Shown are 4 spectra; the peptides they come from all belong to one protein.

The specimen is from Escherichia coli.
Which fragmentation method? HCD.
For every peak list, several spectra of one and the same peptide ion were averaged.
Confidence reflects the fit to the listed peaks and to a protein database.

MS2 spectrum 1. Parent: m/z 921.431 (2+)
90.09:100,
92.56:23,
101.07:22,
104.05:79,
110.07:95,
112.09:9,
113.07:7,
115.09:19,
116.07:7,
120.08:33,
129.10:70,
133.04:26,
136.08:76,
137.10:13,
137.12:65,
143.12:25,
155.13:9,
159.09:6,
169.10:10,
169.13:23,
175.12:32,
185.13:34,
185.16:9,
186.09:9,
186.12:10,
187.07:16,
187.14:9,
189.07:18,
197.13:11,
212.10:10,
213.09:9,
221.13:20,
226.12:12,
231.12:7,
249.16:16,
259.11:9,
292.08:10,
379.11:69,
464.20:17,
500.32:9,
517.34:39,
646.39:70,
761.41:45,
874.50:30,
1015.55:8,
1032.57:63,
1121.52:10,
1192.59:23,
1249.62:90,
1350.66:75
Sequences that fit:
* SCMGLTGC[Carbamidomethyl]GTIDELRTK (0.99)
Ion assignments:
90.09:100 [unassigned],
92.56:23 [unassigned],
101.07:22 [unassigned],
104.05:79 [imm M],
110.07:95 [unassigned],
112.09:9 [imm R-NH3],
113.07:7 [unassigned],
115.09:19 [unassigned],
116.07:7 [unassigned],
120.08:33 [unassigned],
129.10:70 [y1-H2O],
133.04:26 [imm C(cam)],
136.08:76 [unassigned],
137.10:13 [unassigned],
137.12:65 [unassigned],
143.12:25 [unassigned],
155.13:9 [unassigned],
159.09:6 [unassigned],
169.10:10 [unassigned],
169.13:23 [unassigned],
175.12:32 [unassigned],
185.13:34 [unassigned],
185.16:9 [unassigned],
186.09:9 [unassigned],
186.12:10 [unassigned],
187.07:16 [unassigned],
187.14:9 [unassigned],
189.07:18 [unassigned],
197.13:11 [unassigned],
212.10:10 [unassigned],
213.09:9 [unassigned],
221.13:20 [unassigned],
226.12:12 [unassigned],
231.12:7 [unassigned],
249.16:16 [unassigned],
259.11:9 [unassigned],
292.08:10 [CMG internal],
379.11:69 [b4],
464.20:17 [unassigned],
500.32:9 [y4-NH3],
517.34:39 [y4],
646.39:70 [y5],
761.41:45 [y6],
874.50:30 [y7],
1015.55:8 [y9-NH3],
1032.57:63 [y9],
1121.52:10 [unassigned],
1192.59:23 [y10],
1249.62:90 [y11],
1350.66:75 [y12]

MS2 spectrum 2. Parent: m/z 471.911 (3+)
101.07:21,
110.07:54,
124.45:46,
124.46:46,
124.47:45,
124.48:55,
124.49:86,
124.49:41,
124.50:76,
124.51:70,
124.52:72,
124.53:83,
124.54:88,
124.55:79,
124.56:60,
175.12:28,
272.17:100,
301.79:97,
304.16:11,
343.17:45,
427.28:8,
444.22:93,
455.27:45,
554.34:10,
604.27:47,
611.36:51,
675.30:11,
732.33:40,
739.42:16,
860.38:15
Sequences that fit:
* RVGAAVGAGAGNEER (0.99)
Ion assignments:
101.07:21 [unassigned],
110.07:54 [unassigned],
124.45:46 [unassigned],
124.46:46 [unassigned],
124.47:45 [unassigned],
124.48:55 [unassigned],
124.49:86 [unassigned],
124.49:41 [unassigned],
124.50:76 [unassigned],
124.51:70 [unassigned],
124.52:72 [unassigned],
124.53:83 [unassigned],
124.54:88 [unassigned],
124.55:79 [unassigned],
124.56:60 [unassigned],
175.12:28 [y1],
272.17:100 [unassigned],
301.79:97 [unassigned],
304.16:11 [y2],
343.17:45 [unassigned],
427.28:8 [a5],
444.22:93 [unassigned],
455.27:45 [b5],
554.34:10 [b6],
604.27:47 [y5],
611.36:51 [b7],
675.30:11 [y6],
732.33:40 [y7],
739.42:16 [b9],
860.38:15 [y9]

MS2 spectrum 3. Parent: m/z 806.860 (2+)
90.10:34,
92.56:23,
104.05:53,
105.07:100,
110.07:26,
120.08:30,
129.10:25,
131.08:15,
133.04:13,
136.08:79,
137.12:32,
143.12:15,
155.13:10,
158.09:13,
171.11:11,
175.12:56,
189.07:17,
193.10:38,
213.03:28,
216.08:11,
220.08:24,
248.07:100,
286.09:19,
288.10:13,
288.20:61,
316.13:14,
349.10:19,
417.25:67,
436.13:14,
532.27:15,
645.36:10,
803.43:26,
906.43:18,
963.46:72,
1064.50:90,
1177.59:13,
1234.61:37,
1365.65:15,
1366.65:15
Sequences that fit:
* SC[Carbamidomethyl]MGLTGCGTIDELR (0.99)
Ion assignments:
90.10:34 [unassigned],
92.56:23 [unassigned],
104.05:53 [imm M],
105.07:100 [unassigned],
110.07:26 [unassigned],
120.08:30 [unassigned],
129.10:25 [unassigned],
131.08:15 [unassigned],
133.04:13 [imm C(cam)],
136.08:79 [unassigned],
137.12:32 [unassigned],
143.12:15 [GL-CO internal],
155.13:10 [unassigned],
158.09:13 [y1-NH3],
171.11:11 [GL internal],
175.12:56 [y1],
189.07:17 [MG internal],
193.10:38 [unassigned],
213.03:28 [unassigned],
216.08:11 [unassigned],
220.08:24 [a2],
248.07:100 [b2],
286.09:19 [unassigned],
288.10:13 [unassigned],
288.20:61 [y2],
316.13:14 [unassigned],
349.10:19 [C[Carbamidomethyl]MG internal],
417.25:67 [y3],
436.13:14 [b4],
532.27:15 [y4],
645.36:10 [y5],
803.43:26 [y7],
906.43:18 [y8],
963.46:72 [y9],
1064.50:90 [y10],
1177.59:13 [y11],
1234.61:37 [y12],
1365.65:15 [y13],
1366.65:15 [y13 13C]

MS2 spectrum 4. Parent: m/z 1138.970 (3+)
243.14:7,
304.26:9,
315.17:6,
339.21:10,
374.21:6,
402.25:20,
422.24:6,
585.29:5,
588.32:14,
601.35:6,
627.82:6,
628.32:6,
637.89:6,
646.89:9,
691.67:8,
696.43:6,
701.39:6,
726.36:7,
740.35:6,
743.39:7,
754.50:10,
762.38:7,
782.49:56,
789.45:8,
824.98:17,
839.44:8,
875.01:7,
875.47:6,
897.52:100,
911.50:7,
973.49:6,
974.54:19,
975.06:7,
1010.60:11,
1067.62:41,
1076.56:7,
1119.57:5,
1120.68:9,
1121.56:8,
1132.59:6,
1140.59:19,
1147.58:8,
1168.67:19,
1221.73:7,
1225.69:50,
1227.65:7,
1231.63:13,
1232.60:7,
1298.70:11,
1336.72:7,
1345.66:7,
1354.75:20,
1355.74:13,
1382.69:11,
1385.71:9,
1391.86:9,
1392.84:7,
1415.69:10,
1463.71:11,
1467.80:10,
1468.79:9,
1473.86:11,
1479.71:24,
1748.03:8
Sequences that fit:
* RIVTGVGVPQITAVADAVEALEGTGIPVIADGGIR (0.99)
Ion assignments:
243.14:7 [LE internal],
304.26:9 [unassigned],
315.17:6 [TGVG internal],
339.21:10 [PQI internal],
374.21:6 [unassigned],
402.25:20 [y4],
422.24:6 [unassigned],
585.29:5 [unassigned],
588.32:14 [y6],
601.35:6 [unassigned],
627.82:6 [unassigned],
628.32:6 [unassigned],
637.89:6 [b13-H2O++],
646.89:9 [b13++],
691.67:8 [unassigned],
696.43:6 [b14++],
701.39:6 [y7],
726.36:7 [unassigned],
740.35:6 [unassigned],
743.39:7 [unassigned],
754.50:10 [a8],
762.38:7 [unassigned],
782.49:56 [b8],
789.45:8 [b16++],
824.98:17 [b17++],
839.44:8 [unassigned],
875.01:7 [y18-H2O++],
875.47:6 [y18-NH3++],
897.52:100 [y9],
911.50:7 [unassigned],
973.49:6 [unassigned],
974.54:19 [b20++],
975.06:7 [unassigned],
1010.60:11 [y10],
1067.62:41 [y11],
1076.56:7 [unassigned],
1119.57:5 [unassigned],
1120.68:9 [b11],
1121.56:8 [unassigned],
1132.59:6 [unassigned],
1140.59:19 [unassigned],
1147.58:8 [unassigned],
1168.67:19 [y12],
1221.73:7 [b12],
1225.69:50 [y13],
1227.65:7 [unassigned],
1231.63:13 [unassigned],
1232.60:7 [unassigned],
1298.70:11 [unassigned],
1336.72:7 [y14-H2O],
1345.66:7 [unassigned],
1354.75:20 [y14],
1355.74:13 [y14 13C],
1382.69:11 [unassigned],
1385.71:9 [unassigned],
1391.86:9 [b14],
1392.84:7 [unassigned],
1415.69:10 [unassigned],
1463.71:11 [unassigned],
1467.80:10 [y15],
1468.79:9 [y15 13C],
1473.86:11 [unassigned],
1479.71:24 [unassigned],
1748.03:8 [b18]

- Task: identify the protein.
  Inosine-5'-monophosphate dehydrogenase (guaB, P0ADG7).

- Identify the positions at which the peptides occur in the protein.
  RVGAAVGAGAGNEER (219-233), RIVTGVGVPQITAVADAVEALEGTGIPVIADGGIR (308-342), SCMGLTGCGTIDELR (440-454), SCMGLTGCGTIDELRTK (440-456).

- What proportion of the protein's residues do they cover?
  The covered part amounts to 67 of 488 residues (14%).